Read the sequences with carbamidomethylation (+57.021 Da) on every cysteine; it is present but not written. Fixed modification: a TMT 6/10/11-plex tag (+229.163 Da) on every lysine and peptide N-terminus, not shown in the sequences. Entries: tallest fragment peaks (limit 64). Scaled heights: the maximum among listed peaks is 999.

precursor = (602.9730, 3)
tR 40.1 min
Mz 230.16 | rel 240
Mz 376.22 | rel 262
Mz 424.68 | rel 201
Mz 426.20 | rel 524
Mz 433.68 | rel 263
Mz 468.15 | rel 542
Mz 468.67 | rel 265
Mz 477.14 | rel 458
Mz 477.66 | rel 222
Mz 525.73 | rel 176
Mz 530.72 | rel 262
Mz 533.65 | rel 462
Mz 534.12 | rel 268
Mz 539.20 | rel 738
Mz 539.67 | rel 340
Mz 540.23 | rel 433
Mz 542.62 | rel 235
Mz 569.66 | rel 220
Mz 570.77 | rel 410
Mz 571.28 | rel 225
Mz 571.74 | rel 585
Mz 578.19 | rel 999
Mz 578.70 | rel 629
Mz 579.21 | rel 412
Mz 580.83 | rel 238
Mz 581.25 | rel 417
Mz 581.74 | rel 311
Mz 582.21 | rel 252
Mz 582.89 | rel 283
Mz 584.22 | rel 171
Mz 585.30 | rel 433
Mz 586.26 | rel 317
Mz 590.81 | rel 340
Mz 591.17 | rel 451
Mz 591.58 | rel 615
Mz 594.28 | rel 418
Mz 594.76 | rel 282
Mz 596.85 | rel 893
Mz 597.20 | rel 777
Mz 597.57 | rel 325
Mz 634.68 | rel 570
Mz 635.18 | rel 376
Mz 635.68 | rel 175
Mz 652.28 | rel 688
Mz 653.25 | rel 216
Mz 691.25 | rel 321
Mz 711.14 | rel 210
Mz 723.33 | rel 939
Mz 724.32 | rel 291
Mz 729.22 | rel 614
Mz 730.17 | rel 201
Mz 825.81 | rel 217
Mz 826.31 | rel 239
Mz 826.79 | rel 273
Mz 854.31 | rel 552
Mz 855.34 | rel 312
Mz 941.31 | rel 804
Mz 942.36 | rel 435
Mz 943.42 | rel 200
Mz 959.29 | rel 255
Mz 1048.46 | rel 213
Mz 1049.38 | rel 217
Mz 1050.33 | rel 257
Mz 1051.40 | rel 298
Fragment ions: 426.20 -> y3; 539.20 -> y4; 652.28 -> y5; 723.33 -> y6; 854.31 -> y7; 941.31 -> y8; 539.67 -> y9^2; 729.22 -> b4; 433.68 -> b5^2; 477.14 -> b6^2; 542.62 -> b7^2; 578.19 -> b8^2; 634.68 -> b9^2; 691.25 -> b10^2; 530.72 -> y9-H2O^2; 596.85 -> prec-H2O^3; 653.25 -> y5 isotope; 724.32 -> y6 isotope; 730.17 -> b4 isotope; 855.34 -> y7 isotope; 942.36 -> y8 isotope
Leading candidate: CHTTHSMALIHNR
Posterior probability: 99%
PTMs: only the fixed ones
Chemical formula: C72[13C]4H124N25[15N]O21S2
Theoretical neutral mass: 1805.8980 Da
Mass error: -0.5 ppm
Explained intensity: 43%
Backbone bonds with an ion: 7 of 12
Protein match: DNA replication licensing factor MCM4 (MCM4, P33991)
Position in protein: 331-343
Precursor neutral mass: 1805.897 Da

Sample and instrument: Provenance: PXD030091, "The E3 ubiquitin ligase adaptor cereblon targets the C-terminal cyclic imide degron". The study's record names Homo sapiens and Bos taurus. S-trap cleanup and on-trap trypsin digestion (47 °C, 1 h); TMT isobaric labelling quenched with Tris; high-pH reversed-phase fractionation quenched with formic acid; LC-MS/MS on Orbitrap Fusion Lumos. Proteins were digested with trypsin. Which instrument and fragmentation? Orbitrap Fusion Lumos and CID. Fragment masses are of low resolution, good to about 0.5 m/z.